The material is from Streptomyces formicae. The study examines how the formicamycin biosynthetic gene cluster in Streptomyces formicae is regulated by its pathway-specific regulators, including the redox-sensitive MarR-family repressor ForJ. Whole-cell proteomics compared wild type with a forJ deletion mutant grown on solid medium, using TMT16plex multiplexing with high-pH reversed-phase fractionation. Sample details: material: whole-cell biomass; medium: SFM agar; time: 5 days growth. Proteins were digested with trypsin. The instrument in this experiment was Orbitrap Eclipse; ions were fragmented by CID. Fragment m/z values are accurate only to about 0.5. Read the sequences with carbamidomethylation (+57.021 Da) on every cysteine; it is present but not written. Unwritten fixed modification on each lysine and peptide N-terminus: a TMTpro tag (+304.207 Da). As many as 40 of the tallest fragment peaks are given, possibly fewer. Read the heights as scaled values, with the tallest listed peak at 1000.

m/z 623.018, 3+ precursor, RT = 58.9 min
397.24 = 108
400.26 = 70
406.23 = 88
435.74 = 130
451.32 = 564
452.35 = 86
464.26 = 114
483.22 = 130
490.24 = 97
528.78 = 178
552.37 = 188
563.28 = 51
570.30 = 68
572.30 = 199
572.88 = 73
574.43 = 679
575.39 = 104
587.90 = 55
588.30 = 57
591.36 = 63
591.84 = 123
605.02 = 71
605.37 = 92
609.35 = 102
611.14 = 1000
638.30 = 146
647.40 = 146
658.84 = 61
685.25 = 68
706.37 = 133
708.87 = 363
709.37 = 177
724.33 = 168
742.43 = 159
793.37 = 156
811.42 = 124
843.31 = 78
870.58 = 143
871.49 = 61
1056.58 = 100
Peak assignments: 451.32 (y1), 552.37 (y2), 609.35 (y3), 724.33 (y4), 811.42 (y5), 406.23 (y5^2), 647.40 (y11^2), 574.43 (b3), 742.43 (b5), 400.26 (b6^2), 870.58 (b7), 435.74 (b7^2), 464.26 (b8^2), 1056.58 (b9), 528.78 (b9^2), 572.30 (b10^2), 658.84 (b12^2), 708.87 (b13^2), 591.36 (y3-H2O), 706.37 (y4-H2O), 793.37 (y5-H2O), 490.24 (y7-H2O^2), 638.30 (y11-H2O^2), 452.35 (y1 iso1), 575.39 (b3 iso1), 871.49 (b7 iso1)
Candidates: {"GLVPAGAGESN(deam)GTK": "secure"}
Modified residues: deamidation on N11 | Elemental formula: C68[13C]14H137N17[15N]4O27 | Share of listed intensity explained: 67% | Bond coverage: 10 of 13 | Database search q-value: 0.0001 | Source protein: RNA polymerase sigma factor (KY5_5342, A0A291QEY1) | Measured neutral mass: 1866.032 Da | Order not shown by the fragments: G1-V3, P4-A5